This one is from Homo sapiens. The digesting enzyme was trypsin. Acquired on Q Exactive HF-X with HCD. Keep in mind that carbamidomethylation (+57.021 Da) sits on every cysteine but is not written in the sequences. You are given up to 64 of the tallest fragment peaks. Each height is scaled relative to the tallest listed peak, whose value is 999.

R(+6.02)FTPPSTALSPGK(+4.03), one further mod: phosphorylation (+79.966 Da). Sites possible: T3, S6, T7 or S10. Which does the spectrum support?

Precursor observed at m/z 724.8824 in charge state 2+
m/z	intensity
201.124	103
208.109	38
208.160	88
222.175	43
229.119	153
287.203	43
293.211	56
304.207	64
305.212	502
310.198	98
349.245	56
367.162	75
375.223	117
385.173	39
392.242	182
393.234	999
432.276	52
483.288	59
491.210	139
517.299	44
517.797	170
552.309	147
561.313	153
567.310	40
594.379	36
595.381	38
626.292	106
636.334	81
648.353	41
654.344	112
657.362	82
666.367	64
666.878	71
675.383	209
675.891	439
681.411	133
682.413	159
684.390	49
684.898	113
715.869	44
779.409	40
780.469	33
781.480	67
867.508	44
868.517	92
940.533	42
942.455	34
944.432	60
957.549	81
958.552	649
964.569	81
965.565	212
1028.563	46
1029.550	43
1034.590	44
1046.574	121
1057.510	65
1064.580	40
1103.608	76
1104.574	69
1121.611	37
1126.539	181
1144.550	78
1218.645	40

There is a fit between b_3 at 491.210 and y_10 at 958.552 and T3, and none between b_3 at 491.210 and y_10 at 958.552 and S6. It is T3, and not T7, that fits b_3 at 491.210 and y_10 at 958.552. The observation of y_4 at 392.242, b_3 at 491.210 and y_10 at 958.552 is consistent with T3 and inconsistent with S10. Answer: T3 (R(+6.02)FT(+79.97)PPSTALSPGK(+4.03)).

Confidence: 99%
Peak assignments: internal LS at 201.124 | y_2 at 208.160 | y_3-H2O at 287.203 | y_3 at 305.212 | b_2 at 310.198 | y_4 at 392.242 | b_3-H3PO4 at 393.234 | b_3 at 491.210 | internal PPSTAL at 567.310 | parent-H3PO4(2+) at 675.891 | parent-H2O(2+) at 715.869 | y_10-H2O at 940.533 | b_8 at 944.432 | y_10 at 958.552 | b_10-H3PO4 at 1046.574 | b_9 at 1057.510 | b_10-H2O at 1126.539 | b_10 at 1144.550